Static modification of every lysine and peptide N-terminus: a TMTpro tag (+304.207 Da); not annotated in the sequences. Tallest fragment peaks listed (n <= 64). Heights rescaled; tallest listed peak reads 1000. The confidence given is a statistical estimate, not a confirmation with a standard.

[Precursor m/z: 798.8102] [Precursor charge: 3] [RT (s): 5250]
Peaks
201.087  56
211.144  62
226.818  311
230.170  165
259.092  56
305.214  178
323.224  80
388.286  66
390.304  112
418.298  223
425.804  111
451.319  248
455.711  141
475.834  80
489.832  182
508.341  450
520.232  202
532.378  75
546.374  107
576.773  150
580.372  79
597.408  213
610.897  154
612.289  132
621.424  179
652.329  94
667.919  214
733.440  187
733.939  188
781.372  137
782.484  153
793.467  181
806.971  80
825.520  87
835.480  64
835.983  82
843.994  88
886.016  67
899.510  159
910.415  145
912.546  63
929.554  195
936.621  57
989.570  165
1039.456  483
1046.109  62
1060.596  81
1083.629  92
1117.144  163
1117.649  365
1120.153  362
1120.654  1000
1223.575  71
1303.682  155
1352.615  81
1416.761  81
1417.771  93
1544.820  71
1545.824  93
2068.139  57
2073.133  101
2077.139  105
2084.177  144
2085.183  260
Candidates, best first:
#1 IKQLENMFGQPLLVR: near certain, 99%
Mods: only the fixed ones
Chemical formula: C97[13C]14H186N24[15N]4O27S
Theoretical neutral mass: 2393.4114 Da
Explained intensity: 31%
Cleavages seen: 10 of 14
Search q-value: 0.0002
Neutral mass: 2393.409 Da
Order not fixed by the main ion series: P11-R15
Annotation: 418.30 -> b1; 667.92 -> b6^2; 597.41 -> y5; 929.55 -> y8; 733.94 -> b7^2+i; 733.44 -> b7^2; 489.83 -> b3^2; 305.21 -> intact tag; 899.51 -> b10^2; 1303.68 -> y11; 610.90 -> b5^2; 782.48 -> y7; 390.30 -> a1; 425.80 -> b2^2; 546.37 -> b4^2; 1417.77 -> y12+i; 1545.82 -> y13+i; 835.98 -> b9^2+i; 1416.76 -> y12; 1060.60 -> y9; 806.97 -> b8^2; 1544.82 -> y13; 835.48 -> b9^2

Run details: For digestion, trypsin was used. Analysis was carried out on Orbitrap Fusion Lumos.